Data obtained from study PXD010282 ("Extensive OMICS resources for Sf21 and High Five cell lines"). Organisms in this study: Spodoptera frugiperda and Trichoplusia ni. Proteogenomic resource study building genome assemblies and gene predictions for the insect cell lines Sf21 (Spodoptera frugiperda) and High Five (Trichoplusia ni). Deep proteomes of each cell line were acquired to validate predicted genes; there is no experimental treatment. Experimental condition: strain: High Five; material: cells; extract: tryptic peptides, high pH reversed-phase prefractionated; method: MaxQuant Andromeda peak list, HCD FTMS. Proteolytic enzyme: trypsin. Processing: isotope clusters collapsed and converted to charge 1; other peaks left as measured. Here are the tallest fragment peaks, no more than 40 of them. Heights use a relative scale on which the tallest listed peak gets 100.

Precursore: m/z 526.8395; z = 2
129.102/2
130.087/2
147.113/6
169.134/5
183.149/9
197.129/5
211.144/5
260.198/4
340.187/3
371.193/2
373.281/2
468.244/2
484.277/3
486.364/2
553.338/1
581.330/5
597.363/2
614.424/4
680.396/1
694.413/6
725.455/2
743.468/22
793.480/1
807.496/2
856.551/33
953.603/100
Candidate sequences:
#1 VPLEQLLLK (70%)
#2 VPLEQLILK (25%)
These differ only by I and L, which have the same mass.
Observed mass: 1051.664 Da
What each peak is for the first candidate: y8 953.603, y7 856.551, y6 743.468, internal-PL-CO 183.149, internal-PLEQLL 694.413, y1 147.113, internal-PLEQL 581.330, internal-PL 211.144, a2 169.134, b2 197.129, y5 614.424, y2 260.198, internal-LEQL 484.277, internal-PLE 340.187, y1-H2O 129.102, internal-LEQ 371.193, internal-PLEQ 468.244, y6-H2O 725.455, y1-NH3 130.087, y3 373.281, y4 486.364, b6 680.396, b7 793.480